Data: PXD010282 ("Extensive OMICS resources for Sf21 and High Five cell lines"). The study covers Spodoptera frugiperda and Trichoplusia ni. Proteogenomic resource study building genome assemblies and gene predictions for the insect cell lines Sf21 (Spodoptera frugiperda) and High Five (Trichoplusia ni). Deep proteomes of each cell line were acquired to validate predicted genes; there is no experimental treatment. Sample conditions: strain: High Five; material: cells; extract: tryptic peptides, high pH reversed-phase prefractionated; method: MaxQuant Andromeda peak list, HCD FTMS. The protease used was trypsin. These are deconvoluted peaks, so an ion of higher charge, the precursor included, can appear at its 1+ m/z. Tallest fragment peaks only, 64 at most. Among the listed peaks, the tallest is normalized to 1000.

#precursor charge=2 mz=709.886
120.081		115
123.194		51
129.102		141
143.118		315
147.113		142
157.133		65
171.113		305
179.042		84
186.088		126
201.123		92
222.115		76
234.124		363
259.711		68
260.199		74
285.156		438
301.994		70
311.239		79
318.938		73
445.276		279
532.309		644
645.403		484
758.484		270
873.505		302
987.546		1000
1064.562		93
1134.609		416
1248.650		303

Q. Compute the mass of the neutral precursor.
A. First m/z − 1.00728, then × 2: 1417.757 Da.

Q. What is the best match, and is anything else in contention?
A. {"VANFNDLLSGQIK": "99%"}

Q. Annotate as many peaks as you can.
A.
120.08	F immonium
129.10	y1-H2O
143.12	a2
147.11	y1
171.11	b2
186.09	int(AN)
201.12	int(LS)
260.20	y2
285.16	b3
445.28	y4
532.31	y5
645.40	y6
758.48	y7
873.51	y8
987.55	y9
1134.61	y10
1248.65	y11

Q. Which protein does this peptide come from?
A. protein-tyrosine-phosphatase (LOC113508870, A0A7E5X3L5, Trichoplusia ni), residues 400 to 412.

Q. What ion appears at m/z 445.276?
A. m/z 445.276 is due to y4, that is, the last 4 residues (GQIK), charge 1+.

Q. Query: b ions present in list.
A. b2 and b3.

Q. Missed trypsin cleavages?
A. Zero.